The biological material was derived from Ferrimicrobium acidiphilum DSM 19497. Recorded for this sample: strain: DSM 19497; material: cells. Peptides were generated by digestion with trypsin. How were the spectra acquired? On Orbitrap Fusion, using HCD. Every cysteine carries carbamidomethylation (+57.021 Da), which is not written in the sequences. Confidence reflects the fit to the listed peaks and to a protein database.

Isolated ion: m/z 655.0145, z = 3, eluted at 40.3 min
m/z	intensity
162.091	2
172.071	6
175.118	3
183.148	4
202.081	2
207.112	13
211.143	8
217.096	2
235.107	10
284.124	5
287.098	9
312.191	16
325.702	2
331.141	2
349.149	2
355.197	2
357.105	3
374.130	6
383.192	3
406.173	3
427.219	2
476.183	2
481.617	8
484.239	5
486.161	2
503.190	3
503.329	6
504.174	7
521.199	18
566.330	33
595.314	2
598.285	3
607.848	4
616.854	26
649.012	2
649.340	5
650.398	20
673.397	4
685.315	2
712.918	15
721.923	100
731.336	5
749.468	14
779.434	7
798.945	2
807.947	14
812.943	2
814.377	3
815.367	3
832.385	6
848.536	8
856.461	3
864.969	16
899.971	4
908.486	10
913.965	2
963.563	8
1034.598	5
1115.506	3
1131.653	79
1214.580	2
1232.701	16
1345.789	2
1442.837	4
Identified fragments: 175.118: y1 | 503.329: y4 | 650.398: y5 | 325.702: y5++ | 749.468: y6 | 848.536: y7 | 963.563: y8 | 1034.598: y9 | 1131.653: y10 | 566.330: y10++ | 1232.701: y11 | 616.854: y11++ | 1345.789: y12 | 673.397: y12++ | 1442.837: y13 | 721.923: y13++ | 779.434: y14++ | 807.947: y15++ | 864.969: y16++ | 908.486: y17++ | 235.107: b2 | 349.149: b3 | 406.173: b4 | 521.199: b5 | 731.336: b7 | 832.385: b8 | 1115.506: b11 | 1214.580: b12 | 607.848: y11-H2O++ | 712.918: y13-H2O++ | 798.945: y15-H2O++ | 856.461: y16-NH3++ | 899.971: y17-NH3++ | 217.096: b2-H2O | 331.141: b3-H2O | 503.190: b5-H2O | 504.174: b5-NH3 | 814.377: b8-H2O | 207.112: a2 | 649.012: p-H2O+++ | 649.340: p-NH3+++ | 172.071: internal-NG | 183.148: internal-PL-CO | 202.081: internal-SN | 211.143: internal-PL | 284.124: internal-PAD | 287.098: internal-NGD | 312.191: internal-PLT | 374.130: internal-SNGD | 383.192: internal-GDPL | 427.219: internal-DPLT
Candidate: FSNGDPLTPADVVFSLKR (prob. 0.99)
Monoisotopic mass: 1962.0211 Da; Error: +0.3 ppm; Intensity explained: 94%; Backbone bonds with an ion: 15 of 17; Source protein: Heme-binding protein A (hbpA, A0A0D8FTQ9); Protein positions: 115-132; Species: Ferrimicrobium acidiphilum; Observed mass: 1962.022 Da; Order not fixed by the main ion series: S15-K17